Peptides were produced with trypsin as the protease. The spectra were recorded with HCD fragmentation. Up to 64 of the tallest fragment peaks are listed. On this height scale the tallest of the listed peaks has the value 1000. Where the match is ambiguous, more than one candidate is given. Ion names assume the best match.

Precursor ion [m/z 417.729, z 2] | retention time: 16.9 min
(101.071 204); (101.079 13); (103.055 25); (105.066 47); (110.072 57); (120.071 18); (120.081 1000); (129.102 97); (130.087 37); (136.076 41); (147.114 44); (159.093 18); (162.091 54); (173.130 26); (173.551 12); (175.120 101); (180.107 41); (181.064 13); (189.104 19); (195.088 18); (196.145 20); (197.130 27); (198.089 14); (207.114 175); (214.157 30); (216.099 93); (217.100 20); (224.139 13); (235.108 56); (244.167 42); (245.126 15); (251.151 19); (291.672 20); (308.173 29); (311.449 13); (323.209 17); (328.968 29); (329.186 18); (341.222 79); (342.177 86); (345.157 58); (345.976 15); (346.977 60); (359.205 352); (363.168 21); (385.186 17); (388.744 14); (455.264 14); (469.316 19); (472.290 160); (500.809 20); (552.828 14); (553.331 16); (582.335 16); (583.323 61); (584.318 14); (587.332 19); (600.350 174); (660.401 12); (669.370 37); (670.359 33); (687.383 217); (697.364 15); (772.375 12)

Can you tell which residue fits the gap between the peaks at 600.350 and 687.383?
The distance between the peaks is 87.033, which fits the residue mass of serine (S), 87.032.

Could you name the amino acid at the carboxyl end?
Arginine, written R.

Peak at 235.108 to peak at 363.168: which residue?
Gap: 128.060 | Match: glutamine (Q) | Residue mass: 128.059

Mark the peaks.
175.120,y1
359.205,y3
472.290,y4
600.350,y5
687.383,y6
235.108,b2
363.168,b3
245.126,y2-17
342.177,y3-17
455.264,y4-17
582.335,y5-18
583.323,y5-17
291.672,y5-18^2
669.370,y6-18
670.359,y6-17
217.100,b2-18
345.157,b3-18
207.114,a2
198.089,internal SQ-18
216.099,internal SQ
329.186,internal SQI
101.071,immonium Q
120.081,immonium F

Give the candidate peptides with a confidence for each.
#1 FSQIPSR, probability 0.99

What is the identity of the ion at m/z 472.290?
At m/z 472.290: y4, corresponding to the last 4 residues (IPSR), charge 1+.

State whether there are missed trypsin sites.
None present.